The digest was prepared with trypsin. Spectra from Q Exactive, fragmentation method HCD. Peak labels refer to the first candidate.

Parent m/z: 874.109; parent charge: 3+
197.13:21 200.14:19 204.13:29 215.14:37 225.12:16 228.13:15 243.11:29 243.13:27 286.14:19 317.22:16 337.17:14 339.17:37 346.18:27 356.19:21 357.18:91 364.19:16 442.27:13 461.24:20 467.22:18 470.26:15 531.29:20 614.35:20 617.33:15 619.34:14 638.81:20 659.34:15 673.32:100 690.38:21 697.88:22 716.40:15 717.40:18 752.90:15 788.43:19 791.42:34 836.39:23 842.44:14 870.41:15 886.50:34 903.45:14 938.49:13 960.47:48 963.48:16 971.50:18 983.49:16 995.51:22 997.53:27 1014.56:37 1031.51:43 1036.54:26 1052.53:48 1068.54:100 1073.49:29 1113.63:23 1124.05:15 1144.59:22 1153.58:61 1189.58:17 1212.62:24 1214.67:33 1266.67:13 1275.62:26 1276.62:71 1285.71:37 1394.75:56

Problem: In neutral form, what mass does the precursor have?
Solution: From (m/z − 1.00728) × 3 we get 2619.305 Da.

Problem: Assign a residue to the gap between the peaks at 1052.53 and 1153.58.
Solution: The gap comes to 101.05. The residue that fits is threonine (T), residue mass 101.05.

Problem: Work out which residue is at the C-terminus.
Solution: Lysine [K].

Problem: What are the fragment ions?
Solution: 619.34 (y6); 690.38 (y7); 791.42 (y8); 938.49 (y9); 995.51 (y10); 1052.53 (y11); 1153.58 (y12); 1266.67 (y13); 963.48 (y18^2); 1068.54 (y20^2); 1189.58 (y22^2); 243.13 (b2); 357.18 (b3); 1036.54 (y20-CH4SO^2); 1124.05 (y21-NH3^2); 225.12 (b2-H2O); 339.17 (b3-H2O); 467.22 (b4-H2O); 215.14 (a2); 356.19 (LNQ internal)

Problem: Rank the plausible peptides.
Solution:
1. ELNQPIIM[+15.9949]HDFITGGFTANTGLSK: very high

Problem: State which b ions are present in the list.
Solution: b2 and b3.